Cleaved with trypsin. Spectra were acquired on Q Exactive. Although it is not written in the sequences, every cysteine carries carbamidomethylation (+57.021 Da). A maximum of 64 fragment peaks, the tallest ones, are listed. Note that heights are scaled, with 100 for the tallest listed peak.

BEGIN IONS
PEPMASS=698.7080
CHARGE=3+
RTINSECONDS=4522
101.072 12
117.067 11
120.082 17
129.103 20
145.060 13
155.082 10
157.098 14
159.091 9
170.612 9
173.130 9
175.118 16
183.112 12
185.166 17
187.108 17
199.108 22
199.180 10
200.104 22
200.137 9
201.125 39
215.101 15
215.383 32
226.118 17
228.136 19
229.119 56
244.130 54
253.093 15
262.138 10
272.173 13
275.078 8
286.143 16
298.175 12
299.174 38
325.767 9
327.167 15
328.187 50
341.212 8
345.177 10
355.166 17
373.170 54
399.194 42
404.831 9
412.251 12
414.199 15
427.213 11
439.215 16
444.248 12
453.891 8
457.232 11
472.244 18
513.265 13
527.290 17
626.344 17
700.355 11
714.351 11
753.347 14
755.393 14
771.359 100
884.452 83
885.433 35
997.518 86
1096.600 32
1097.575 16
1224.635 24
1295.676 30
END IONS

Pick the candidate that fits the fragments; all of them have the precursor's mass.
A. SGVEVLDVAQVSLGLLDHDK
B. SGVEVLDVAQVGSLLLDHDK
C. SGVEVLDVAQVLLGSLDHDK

SGVEVLDVAQVLLGSLDHDK, listed as C. Matched b and y ions stand at 14 for A, 14 for B and 17 for C.

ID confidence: near certain, 99%
Peaks accounted for: y(7) = 771.359 | y(9) = 997.518 | y(8) = 884.452 | internal-VE = 229.119 | b(3) = 244.130 | b(4) = 373.170 | internal-VEV = 328.187 | y(3) = 399.194 | y(10) = 1096.600 | y(12) = 1295.676 | y(11) = 1224.635 | y(3)++ = 200.104 | y(1)-H2O = 129.103 | b(5) = 472.244 | b(3)-H2O = 226.118 | internal-DV-CO = 187.108 | b(4)-H2O = 355.166 | b(11) = 1097.575 | internal-DVAQ = 414.199 | internal-DV = 215.101 | internal-DH = 253.093 | y(7)-H2O = 753.347 | internal-GV = 157.098 | y(14)++ = 755.393 | b(2) = 145.060 | internal-AQVL = 412.251 | imm. Q = 101.072 | b(7) = 700.355 | y(6) = 714.351 | a(2) = 117.067 | a(4) = 345.177 | y(2) = 262.138